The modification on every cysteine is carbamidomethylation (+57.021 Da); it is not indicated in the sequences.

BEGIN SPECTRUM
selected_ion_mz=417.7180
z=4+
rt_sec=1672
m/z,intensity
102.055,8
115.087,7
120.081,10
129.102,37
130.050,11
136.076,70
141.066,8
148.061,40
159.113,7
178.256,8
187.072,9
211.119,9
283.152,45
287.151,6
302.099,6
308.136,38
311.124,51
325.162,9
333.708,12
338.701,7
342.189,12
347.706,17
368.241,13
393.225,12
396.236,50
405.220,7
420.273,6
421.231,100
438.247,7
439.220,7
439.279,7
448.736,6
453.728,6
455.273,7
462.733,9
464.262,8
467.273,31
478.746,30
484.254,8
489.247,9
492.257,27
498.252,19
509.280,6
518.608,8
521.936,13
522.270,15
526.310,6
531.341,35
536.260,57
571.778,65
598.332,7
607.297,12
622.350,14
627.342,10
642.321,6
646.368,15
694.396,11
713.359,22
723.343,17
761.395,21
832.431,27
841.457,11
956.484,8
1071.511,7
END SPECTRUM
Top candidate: NARLAADDFRVKYE
Certainty: almost certain
Calculated monoisotopic mass: 1666.8427 Da
Error: +0.1 ppm
Share of listed intensity explained: 50%
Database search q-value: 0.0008
Protein: Keratin, type I cytoskeletal 18 (KRT18, P05783)
Peptide ends: one end was not made by the enzyme
Peak labels:
102.055	imm(E)
120.081	imm(F)
130.050	y1-H2O
136.076	imm(Y)
148.061	y1
187.072	int. AD
302.099	int. ADD
311.124	y2
325.162	b3-NH3
342.189	b3
421.231	y6^2+
438.247	b4-NH3
439.220	y3
455.273	b4
478.746	y7^2+
509.280	b5-NH3
518.608	y13^3+
526.310	b5
531.341	int. FRVK
536.260	y8^2+
571.778	y9^2+
607.297	y10^2+
841.457	y6
956.484	y7
1071.511	y8

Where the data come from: Taxon: Homo sapiens. Peptides were produced with Glu-C as the protease. Instrument: Orbitrap Fusion Lumos; fragmentation: HCD.